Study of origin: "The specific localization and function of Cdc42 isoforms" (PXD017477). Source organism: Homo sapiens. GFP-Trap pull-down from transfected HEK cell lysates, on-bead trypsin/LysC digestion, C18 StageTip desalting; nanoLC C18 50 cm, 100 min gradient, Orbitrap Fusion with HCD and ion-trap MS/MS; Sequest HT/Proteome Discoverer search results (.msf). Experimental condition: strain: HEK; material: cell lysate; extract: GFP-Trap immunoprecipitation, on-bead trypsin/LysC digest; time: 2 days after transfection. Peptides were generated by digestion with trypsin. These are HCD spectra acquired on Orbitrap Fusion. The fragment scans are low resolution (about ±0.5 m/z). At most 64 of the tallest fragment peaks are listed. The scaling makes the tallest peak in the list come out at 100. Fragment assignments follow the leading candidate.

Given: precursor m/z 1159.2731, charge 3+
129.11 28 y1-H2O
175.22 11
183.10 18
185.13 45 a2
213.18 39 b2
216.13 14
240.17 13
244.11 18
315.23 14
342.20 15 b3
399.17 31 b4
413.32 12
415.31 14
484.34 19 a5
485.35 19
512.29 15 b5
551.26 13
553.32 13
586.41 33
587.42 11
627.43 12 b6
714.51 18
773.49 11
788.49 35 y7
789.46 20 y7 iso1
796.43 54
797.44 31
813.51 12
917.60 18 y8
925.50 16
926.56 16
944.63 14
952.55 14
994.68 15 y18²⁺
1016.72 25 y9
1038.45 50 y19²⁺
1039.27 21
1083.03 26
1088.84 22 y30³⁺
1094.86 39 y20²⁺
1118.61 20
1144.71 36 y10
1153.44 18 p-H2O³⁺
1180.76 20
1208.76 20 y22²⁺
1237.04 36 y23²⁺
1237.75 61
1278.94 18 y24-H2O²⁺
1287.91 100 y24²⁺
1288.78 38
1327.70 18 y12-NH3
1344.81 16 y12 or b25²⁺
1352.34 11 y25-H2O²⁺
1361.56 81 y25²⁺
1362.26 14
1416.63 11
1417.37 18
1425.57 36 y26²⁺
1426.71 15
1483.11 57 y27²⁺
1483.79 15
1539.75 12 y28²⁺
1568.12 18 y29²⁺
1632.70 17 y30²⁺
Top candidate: LVEGLDQFTGEVISSVSELQSLKVEPSAEKEK
Estimated probability: 99%
Lower-ranked matches: none
Precursor error: -0.2 ppm | Intensity explained: 59% | Bonds covered: 16 of 31 | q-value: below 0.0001 | Source protein: Midasin (MDN1, Q9NU22) | Species: Homo sapiens | Measured neutral mass: 3474.797 Da | Stretches of unproven order: L1-V2, E11-V12, S15-L22, P26-K32